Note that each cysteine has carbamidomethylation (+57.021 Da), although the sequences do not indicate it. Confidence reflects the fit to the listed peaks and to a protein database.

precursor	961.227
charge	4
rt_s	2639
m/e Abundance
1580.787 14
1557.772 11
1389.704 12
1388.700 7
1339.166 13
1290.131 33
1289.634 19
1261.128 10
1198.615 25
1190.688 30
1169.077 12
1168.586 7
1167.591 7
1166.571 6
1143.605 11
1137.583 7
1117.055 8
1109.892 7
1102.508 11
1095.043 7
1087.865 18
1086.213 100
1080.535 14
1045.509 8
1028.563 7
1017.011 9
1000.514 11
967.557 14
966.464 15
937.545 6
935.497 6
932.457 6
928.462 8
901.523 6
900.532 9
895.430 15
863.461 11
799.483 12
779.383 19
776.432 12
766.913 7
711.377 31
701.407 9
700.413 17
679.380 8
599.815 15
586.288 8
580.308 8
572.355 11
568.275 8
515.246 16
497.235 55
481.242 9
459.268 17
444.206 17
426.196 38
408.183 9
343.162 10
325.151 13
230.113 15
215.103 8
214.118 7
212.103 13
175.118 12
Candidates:
1. (+42.01)-ATQTAAPPSAQVVGNAFVEQYYQIQHHSPELVYR 0.99
Modified residues: acetylation on the N-terminus; Calculated monoisotopic mass: 3840.8860 Da; Matched intensity: 55%; Bond coverage: 18 of 33; Measured neutral mass: 3840.879 Da
What each peak is: 175.118 (y1+); 212.103 (int(TQ-H2O)); 215.103 (b2+); 230.113 (int(TQ)); 325.151 (b3-H2O+); 343.162 (b3+); 426.196 (b4-H2O+); 444.206 (b4+); 481.242 (int(PPSAQ)); 497.235 (b5-H2O+); 515.246 (b5+); 568.275 (b6-H2O+); 580.308 (int(PPSAQV)); 586.288 (b6+); 679.380 (y5+); 776.432 (y6+); 779.383 (y18+++); 863.461 (y7+); 1000.514 (y8+); 1045.509 (y16++); 1086.213 (y28+++); 1095.043 (y17++); 1109.892 (y29+++); 1137.583 (y9+); 1168.586 (y18++); 1261.128 (y20++); 1289.634 (y21++); 1290.131 (y21++ isotope); 1339.166 (y22++); 1388.700 (y23++)

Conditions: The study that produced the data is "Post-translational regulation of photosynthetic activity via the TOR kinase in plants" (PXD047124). Source species: Nicotiana benthamiana. Experimental condition: material: leaf. Digestion enzyme: trypsin. Measured on Q Exactive (HCD).